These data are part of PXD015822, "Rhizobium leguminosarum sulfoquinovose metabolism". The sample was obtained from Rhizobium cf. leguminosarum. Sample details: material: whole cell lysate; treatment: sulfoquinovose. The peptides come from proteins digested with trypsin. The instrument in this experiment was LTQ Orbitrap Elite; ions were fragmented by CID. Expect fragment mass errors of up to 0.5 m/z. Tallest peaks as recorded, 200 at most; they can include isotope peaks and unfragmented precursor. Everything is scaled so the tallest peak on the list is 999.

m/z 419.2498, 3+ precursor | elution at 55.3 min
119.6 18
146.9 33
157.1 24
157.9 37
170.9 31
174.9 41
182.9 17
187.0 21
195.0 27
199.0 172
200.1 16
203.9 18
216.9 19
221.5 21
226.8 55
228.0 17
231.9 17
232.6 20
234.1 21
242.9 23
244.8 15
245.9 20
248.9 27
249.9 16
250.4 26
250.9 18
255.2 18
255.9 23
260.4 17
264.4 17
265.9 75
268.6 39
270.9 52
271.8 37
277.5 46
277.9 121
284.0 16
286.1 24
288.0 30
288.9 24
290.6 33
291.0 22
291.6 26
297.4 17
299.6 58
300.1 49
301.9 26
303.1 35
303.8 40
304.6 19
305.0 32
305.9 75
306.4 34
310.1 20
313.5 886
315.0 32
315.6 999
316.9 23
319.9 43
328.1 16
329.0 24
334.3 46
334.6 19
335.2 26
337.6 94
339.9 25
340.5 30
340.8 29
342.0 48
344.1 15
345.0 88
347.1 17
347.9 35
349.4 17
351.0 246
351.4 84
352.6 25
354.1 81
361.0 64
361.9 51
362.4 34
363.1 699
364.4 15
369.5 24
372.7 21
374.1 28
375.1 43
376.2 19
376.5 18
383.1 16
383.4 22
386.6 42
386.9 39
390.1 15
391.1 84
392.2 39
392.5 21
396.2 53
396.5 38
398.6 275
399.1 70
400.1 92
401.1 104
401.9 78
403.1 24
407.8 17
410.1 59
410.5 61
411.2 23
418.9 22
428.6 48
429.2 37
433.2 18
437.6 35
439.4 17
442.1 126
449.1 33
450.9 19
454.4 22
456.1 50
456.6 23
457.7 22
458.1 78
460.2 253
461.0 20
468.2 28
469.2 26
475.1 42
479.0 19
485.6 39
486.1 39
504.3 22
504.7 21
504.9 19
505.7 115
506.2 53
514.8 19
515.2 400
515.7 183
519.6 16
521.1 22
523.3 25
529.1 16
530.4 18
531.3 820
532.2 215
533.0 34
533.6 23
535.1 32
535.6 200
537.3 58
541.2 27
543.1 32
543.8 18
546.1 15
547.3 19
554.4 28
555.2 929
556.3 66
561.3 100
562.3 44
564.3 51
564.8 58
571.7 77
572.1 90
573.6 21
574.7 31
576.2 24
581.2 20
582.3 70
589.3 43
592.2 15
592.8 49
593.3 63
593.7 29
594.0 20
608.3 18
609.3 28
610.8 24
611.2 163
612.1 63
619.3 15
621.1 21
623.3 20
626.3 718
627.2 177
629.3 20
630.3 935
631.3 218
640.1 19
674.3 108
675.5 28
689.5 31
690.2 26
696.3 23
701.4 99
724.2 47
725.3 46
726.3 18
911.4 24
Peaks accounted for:
m/z 313.5: b6^2
m/z 315.6: y6^2
m/z 351.0: y7^2
m/z 354.1: b7-H2O^2
m/z 363.1: b7^2
m/z 398.6: b8^2
m/z 442.1: b4
m/z 460.2: y4
m/z 461.0: y4 isotope
m/z 505.7: b10^2
m/z 531.3: y5
m/z 532.2: y5 isotope
m/z 555.2: b5 or b11^2
m/z 626.3: b6
m/z 627.2: b6 isotope
m/z 630.3: y6
m/z 631.3: y6 isotope
m/z 701.4: y7
Rank 1: RGIDLAVADVVK (prob. 0.98)
PTMs: none
Chemical formula: C55H98N16O17
Calculated mass: 1254.7296 Da
Precursor mass error: -1.6 ppm
Intensity explained: 52%